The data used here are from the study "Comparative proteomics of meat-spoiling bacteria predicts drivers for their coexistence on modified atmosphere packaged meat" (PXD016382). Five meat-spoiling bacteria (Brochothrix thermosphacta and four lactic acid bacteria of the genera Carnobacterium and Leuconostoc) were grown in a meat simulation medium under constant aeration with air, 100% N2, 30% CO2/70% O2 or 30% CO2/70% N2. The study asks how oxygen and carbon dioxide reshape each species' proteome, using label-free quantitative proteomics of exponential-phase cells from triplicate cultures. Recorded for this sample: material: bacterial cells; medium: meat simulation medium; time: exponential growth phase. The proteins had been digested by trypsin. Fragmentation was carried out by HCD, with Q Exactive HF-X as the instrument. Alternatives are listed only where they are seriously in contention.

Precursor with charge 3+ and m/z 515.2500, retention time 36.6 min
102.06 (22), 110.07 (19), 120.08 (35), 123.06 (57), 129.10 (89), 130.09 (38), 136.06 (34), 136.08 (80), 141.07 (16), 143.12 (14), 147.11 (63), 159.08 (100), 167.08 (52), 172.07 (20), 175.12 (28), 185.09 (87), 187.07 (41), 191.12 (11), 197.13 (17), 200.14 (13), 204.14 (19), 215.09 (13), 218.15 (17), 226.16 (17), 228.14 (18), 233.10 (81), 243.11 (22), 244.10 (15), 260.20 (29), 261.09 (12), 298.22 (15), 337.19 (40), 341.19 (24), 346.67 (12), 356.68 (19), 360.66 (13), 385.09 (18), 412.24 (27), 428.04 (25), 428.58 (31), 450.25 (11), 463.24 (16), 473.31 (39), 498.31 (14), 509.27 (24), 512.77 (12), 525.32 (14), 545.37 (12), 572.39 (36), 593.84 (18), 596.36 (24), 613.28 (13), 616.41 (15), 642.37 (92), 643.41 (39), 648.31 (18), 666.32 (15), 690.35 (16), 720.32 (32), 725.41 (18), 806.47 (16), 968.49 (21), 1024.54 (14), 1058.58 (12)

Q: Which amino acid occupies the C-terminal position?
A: K (lysine).

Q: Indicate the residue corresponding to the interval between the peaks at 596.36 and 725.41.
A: Here the gap is 129.05, a match for glutamate (E) with its residue mass of 129.04.

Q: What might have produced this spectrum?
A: DAGNAFDQEAIAHGK
Posterior probability: 0.99

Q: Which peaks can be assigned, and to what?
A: 147.11 y_1; 204.14 y_2; 412.24 y_4; 525.32 y_5; 596.36 y_6; 725.41 y_7; 968.49 y_9; 187.07 b_2; 244.10 b_3; 129.10 y_1-18; 130.09 y_1-17; 159.08 a_2; 243.11 int(AGN); 102.06 imm. E; 110.07 imm. H; 120.08 imm. F

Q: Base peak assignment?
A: m/z 159.08: a_2, the first 2 residues (DA), charge 1+, minus CO.

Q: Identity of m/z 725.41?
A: Ion y_7 is the peak at m/z 725.41: the last 7 residues (EAIAHGK), charge 1+.